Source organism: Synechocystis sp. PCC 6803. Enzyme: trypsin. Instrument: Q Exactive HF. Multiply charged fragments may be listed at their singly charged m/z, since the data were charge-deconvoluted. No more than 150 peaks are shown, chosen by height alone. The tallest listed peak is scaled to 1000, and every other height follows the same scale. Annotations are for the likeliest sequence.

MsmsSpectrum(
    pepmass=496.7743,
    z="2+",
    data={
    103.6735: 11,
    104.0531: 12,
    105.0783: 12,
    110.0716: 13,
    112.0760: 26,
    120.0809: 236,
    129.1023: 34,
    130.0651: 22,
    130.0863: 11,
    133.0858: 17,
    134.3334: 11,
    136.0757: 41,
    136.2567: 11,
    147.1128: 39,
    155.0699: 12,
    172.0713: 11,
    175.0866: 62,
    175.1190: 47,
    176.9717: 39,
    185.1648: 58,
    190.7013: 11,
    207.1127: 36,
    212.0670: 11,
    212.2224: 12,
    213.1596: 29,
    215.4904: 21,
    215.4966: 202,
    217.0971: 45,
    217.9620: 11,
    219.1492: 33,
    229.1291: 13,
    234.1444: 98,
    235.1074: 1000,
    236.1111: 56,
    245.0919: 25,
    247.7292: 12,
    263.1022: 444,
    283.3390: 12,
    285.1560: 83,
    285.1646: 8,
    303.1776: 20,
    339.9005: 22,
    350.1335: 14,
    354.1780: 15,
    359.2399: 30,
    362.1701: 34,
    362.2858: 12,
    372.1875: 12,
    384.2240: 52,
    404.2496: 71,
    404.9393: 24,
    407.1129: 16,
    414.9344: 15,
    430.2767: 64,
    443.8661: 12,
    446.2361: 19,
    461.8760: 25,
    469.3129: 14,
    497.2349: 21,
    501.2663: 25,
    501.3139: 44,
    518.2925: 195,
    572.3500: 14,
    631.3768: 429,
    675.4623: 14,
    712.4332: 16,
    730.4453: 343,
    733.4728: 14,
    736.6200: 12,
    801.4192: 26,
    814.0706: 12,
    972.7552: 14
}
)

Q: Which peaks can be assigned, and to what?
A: 147.1128 y_1, 234.1444 y_2, 404.2496 y_4, 518.2925 y_5, 631.3768 y_6, 730.4453 y_7, 263.1022 b_2, 362.1701 b_3, 129.1023 y_1-H2O, 130.0863 y_1-NH3, 501.2663 y_5-NH3, 712.4332 y_7-H2O, 245.0919 b_2-H2O, 235.1074 a_2, 172.0713 internal NG, 185.1648 internal VI-CO, 213.1596 internal VI, 285.1560 internal ING, 372.1875 internal NGLS, 384.2240 internal VING, 120.0809 F immonium, 236.1111 a_2 iso1

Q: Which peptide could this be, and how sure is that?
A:
- DFVINGLSK [0.99]

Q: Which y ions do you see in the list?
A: y1, y2, y4, y5, y6 and y7.

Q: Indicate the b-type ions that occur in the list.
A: b2 and b3.

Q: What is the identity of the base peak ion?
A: The peak at m/z 235.1074 is assigned to a_2, which represents the first 2 residues (DF), charge 1+, minus CO.